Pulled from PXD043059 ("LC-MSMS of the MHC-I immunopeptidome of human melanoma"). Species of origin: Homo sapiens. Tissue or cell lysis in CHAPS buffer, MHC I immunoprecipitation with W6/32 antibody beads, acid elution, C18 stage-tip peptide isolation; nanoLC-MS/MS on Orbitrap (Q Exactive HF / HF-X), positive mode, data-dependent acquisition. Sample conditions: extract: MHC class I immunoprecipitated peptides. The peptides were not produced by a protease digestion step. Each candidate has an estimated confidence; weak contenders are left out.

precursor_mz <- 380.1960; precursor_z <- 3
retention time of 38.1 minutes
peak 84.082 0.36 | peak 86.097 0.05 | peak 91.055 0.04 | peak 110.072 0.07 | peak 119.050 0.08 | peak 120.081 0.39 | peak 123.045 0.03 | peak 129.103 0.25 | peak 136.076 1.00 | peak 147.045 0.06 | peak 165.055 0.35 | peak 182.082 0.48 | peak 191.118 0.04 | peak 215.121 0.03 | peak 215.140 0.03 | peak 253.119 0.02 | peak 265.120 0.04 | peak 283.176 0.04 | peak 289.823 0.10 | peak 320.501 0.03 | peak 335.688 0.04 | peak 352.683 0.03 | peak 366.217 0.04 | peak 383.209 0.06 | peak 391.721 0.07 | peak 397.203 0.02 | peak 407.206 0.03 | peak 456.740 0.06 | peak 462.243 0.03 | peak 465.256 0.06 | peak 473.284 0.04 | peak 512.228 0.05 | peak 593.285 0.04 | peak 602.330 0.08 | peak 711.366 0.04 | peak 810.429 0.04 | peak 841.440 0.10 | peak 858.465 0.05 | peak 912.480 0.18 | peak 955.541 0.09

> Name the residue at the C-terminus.
Y = tyrosine.

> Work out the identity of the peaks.
immonium K-NH3 (84.082), immonium H (110.072), immonium F (120.081), immonium Y (136.076), y(1) (182.082), y(2) (253.119), b(3) (397.203), b(4) (512.228)

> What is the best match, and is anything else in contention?
KMHDKVFAY
Conf.: 0.99
Close rivals: none

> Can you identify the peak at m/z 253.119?
The identity of the m/z 253.119 peak is y(2): the last 2 residues (AY), charge 1+.

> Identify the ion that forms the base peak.
That's immonium Y at m/z 136.076, in other words the immonium ion of tyrosine.

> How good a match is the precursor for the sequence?
The error is +1.8 ppm, given a calculated m/z of 380.1953.

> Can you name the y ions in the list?
y1 and y2.